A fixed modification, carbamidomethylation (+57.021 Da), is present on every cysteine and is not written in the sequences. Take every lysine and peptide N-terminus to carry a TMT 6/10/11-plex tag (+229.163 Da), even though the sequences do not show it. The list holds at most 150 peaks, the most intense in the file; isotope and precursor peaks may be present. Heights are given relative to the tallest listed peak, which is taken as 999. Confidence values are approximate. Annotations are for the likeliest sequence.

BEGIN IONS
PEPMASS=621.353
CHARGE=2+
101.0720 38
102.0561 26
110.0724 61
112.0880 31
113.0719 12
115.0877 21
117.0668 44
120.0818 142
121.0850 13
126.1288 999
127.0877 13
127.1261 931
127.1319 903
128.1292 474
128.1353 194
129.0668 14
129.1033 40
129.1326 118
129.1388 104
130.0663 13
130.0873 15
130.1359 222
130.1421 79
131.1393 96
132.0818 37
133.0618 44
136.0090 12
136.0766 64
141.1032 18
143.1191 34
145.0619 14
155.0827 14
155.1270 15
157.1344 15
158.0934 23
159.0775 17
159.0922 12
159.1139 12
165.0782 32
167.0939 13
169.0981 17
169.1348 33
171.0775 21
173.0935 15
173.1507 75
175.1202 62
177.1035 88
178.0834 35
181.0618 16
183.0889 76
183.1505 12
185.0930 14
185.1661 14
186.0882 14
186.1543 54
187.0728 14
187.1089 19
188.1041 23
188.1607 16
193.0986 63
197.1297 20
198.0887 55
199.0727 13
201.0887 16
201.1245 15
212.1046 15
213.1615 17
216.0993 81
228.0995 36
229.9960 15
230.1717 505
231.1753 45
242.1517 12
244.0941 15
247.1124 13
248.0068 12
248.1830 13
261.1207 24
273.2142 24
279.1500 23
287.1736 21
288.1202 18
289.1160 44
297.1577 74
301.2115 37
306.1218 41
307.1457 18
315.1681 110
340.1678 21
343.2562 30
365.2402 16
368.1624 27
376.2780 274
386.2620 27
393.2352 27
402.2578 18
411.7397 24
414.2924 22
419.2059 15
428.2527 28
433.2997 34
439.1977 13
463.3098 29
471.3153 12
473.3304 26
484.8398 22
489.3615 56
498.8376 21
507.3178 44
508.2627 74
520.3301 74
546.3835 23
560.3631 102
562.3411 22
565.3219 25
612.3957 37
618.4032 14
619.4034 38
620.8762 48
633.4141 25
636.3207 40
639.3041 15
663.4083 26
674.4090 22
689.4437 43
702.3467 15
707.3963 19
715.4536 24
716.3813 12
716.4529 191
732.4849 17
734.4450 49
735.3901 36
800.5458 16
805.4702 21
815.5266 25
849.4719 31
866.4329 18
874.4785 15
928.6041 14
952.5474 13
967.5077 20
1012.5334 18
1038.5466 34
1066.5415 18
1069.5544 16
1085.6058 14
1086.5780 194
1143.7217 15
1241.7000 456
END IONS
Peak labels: y1 = 376.2780; y2 = 507.3178; y4 = 663.4083; y5 = 734.4450; y6 = 849.4719; b1 = 393.2352; b2 = 508.2627; b4 = 636.3207; b5 = 735.3901; b6 = 866.4329; a1 = 365.2402; a5 = 707.3963; precursor = 1241.7000; immonium Y = 136.0766; whole tag = 230.1717; reporter ion = 126.1288; reporter ion = 127.1261; reporter ion = 127.1319; reporter ion = 128.1292; reporter ion = 128.1353; reporter ion = 129.1326; reporter ion = 129.1388; reporter ion = 130.1359; reporter ion = 130.1421; reporter ion = 131.1393; whole tag isotope = 231.1753
Interpretation: YDAGVMK (90%)
Elemental formula: C50[13C]8H94N10[15N]2O15S
Monoisotopic mass: 1240.6891 Da
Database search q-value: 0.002
Precursor neutral mass: 1240.691 Da
Order not shown by the fragments: none

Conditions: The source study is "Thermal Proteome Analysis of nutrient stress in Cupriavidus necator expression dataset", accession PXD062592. organism=Cupriavidus necator H16. Recorded for this sample: strain: H16; material: cells. The digesting enzyme was trypsin. Instrument used: Q Exactive. Processing: isotope clusters collapsed and converted to charge 1; other peaks left as measured.